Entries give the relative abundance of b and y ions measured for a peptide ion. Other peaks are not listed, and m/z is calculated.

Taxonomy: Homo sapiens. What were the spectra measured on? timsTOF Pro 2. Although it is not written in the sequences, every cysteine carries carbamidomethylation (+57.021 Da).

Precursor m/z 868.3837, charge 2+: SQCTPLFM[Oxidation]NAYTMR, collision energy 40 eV
376.129	0.48 b3
407.207	0.29 y3
477.176	1.00 b4
574.229	0.40 b5
687.313	0.14 b6
755.350	0.25 y6
902.386	0.18 y7
1049.454	0.34 y8
1259.591	0.21 y10
1329.560	0.15 b11
1360.639	0.06 y11
1520.669	0.24 y12

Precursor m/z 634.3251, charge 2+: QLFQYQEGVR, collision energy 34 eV
242.150	0.27 b2
274.187	0.13 y2
331.209	0.13 y3
389.218	0.17 b3
460.251	0.34 y4
517.277	0.07 b4
588.310	1.00 y5
751.373	0.69 y6
808.399	0.11 b6
879.432	0.48 y7
1026.500	0.52 y8
1139.584	0.14 y9

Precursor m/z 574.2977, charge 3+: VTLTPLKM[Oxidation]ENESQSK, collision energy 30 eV
449.235	0.61 y4
653.819	0.78 y11^2+
692.321	0.54 y6
704.343	0.42 y12^2+
760.885	1.00 y13^2+
811.409	0.68 y14^2+
821.364	0.34 y7
968.399	0.60 y8

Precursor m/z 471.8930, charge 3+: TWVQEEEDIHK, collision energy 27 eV
284.172	0.55 y2
288.134	0.93 b2
321.166	1.00 y5^2+
385.688	0.60 y6^2+
450.209	0.62 y7^2+
512.283	0.48 y4
515.261	0.72 b4
563.772	0.96 y9^2+
641.325	0.67 y5
770.368	0.86 y6
899.411	0.63 y7
1027.469	0.41 y8

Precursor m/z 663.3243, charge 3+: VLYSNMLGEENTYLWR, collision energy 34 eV
361.198	0.68 y2
376.223	0.64 b3
474.282	0.68 y3
637.346	0.52 y4
708.339	0.74 b6
738.393	0.86 y5
763.359	1.00 y12^2+
852.436	0.39 y6
878.444	0.45 b8
1007.487	0.53 b9
1280.627	0.38 y10

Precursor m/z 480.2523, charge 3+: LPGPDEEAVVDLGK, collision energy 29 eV
351.213	0.27 y7^2+
480.245	0.45 b5
480.256	0.49 y9^2+
609.288	0.29 b6
614.806	0.53 y12^2+
663.333	1.00 y13^2+
809.368	0.07 b8
1122.531	0.31 b11

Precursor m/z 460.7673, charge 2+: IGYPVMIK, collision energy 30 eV
260.197	0.06 y2
334.176	0.02 b3
391.237	0.29 y3
431.229	0.02 b4
490.306	0.16 y4
530.297	0.05 b5
587.359	1.00 y5
661.338	0.13 b6
750.422	0.19 y6
774.422	0.01 b7
807.443	0.94 y7